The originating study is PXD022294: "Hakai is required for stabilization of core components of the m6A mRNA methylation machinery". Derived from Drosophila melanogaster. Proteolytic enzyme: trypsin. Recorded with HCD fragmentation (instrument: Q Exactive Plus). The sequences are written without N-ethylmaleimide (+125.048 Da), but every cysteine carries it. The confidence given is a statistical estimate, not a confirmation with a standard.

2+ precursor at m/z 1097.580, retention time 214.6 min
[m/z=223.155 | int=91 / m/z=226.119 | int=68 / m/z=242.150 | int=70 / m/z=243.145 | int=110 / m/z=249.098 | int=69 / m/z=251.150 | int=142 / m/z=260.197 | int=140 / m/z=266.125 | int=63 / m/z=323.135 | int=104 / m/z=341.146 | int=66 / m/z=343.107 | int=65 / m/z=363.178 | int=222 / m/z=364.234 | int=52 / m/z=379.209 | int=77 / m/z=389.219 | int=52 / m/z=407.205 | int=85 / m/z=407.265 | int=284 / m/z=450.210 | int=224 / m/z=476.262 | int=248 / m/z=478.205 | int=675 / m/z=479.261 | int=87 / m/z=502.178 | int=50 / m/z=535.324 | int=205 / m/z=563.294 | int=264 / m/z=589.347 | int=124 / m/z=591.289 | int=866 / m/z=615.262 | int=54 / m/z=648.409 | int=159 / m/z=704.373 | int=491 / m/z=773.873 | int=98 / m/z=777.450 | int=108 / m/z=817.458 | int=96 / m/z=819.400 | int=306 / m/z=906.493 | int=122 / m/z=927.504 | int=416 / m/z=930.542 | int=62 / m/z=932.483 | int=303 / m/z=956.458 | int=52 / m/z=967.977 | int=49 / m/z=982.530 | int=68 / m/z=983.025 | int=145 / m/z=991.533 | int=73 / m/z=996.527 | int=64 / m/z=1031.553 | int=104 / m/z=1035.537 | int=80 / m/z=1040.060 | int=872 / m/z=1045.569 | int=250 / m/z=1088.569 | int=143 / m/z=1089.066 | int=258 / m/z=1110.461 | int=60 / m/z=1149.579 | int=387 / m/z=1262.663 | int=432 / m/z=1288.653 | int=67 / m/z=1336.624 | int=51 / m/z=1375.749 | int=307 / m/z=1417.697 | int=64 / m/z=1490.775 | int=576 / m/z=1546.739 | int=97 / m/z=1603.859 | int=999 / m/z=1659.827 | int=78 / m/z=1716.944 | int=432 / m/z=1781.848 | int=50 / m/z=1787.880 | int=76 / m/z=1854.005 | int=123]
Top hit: DPQHIIDIINEEELQFLK
Reliability: probable, 90%
Molecular formula: C99H156N24O32 | Theoretical neutral mass: 2193.1317 Da | Explained intensity: 94% | Bonds covered: 16 of 17 | Neutral mass: 2193.145 Da | Order taken from the database: L17-K18
Marked peaks: 260.197 -> y2, 407.265 -> y3, 535.324 -> y4, 648.409 -> y5, 777.450 -> y6, 906.493 -> y7, 1035.537 -> y8, 1149.579 -> y9, 1262.663 -> y10, 1375.749 -> y11, 1490.775 -> y12, 1603.859 -> y13, 1716.944 -> y14, 1854.005 -> y15, 927.504 -> y15^2, 991.533 -> y16^2, 1040.060 -> y17^2, 341.146 -> b3, 478.205 -> b4, 591.289 -> b5, 704.373 -> b6, 819.400 -> b7, 932.483 -> b8, 1045.569 -> b9, 1288.653 -> b11, 1417.697 -> b12, 1546.739 -> b13, 773.873 -> b13^2, 1659.827 -> b14, 1787.880 -> b15, 967.977 -> b16^2, 982.530 -> y16-H2O^2, 983.025 -> y16-NH3^2, 1031.553 -> y17-NH3^2, 323.135 -> b3-H2O, 450.210 -> a4, 563.294 -> a5, 1088.569 -> precursor-H2O^2, 1089.066 -> precursor-NH3^2, 223.155 -> int(HI-CO), 226.119 -> int(PQ), 242.150 -> int(LQ), 251.150 -> int(HI), 266.125 -> int(QH), 363.178 -> int(PQH), 364.234 -> int(HII), 379.209 -> int(QHI), 389.219 -> int(LQF), 476.262 -> int(PQHI), 479.261 -> int(HIID), 502.178 -> int(NEEE), 589.347 -> int(PQHII)